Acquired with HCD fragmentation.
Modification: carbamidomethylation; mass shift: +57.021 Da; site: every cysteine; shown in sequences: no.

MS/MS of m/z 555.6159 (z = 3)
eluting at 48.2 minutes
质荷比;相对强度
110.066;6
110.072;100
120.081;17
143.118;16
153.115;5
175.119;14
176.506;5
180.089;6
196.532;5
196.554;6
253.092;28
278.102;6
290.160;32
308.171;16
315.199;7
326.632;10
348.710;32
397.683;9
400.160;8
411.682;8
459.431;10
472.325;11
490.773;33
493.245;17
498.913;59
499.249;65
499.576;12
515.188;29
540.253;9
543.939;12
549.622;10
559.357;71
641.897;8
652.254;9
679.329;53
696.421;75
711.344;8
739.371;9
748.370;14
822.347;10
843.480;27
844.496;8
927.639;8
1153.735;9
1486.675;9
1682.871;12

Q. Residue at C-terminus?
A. R, that is, arginine.

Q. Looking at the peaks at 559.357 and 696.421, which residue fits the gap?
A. The two peaks differ by 137.064; this matches histidine (H), residue mass 137.059.

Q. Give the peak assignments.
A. [(175.119, "y1 +R"), (472.325, "y4 +LAI"), (559.357, "y5 +S"), (696.421, "y6 +H"), (348.710, "y6++"), (843.480, "y7 +F"), (490.773, "y8++ +H"), (679.329, "y11++ +DFD"), (498.913, "y12+++ +H"), (308.171, "b3 +GLH"), (822.347, "b7"), (411.682, "b7++"), (290.160, "b3-H2O"), (143.118, "a2"), (253.092, "HD internal"), (400.160, "HDF internal"), (515.188, "HDFD internal"), (110.072, "imm. H"), (120.081, "imm. F"), (499.249, "y12+++ isotope")]

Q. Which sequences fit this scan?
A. GLHDFDHFHSLAIR [high, 99%]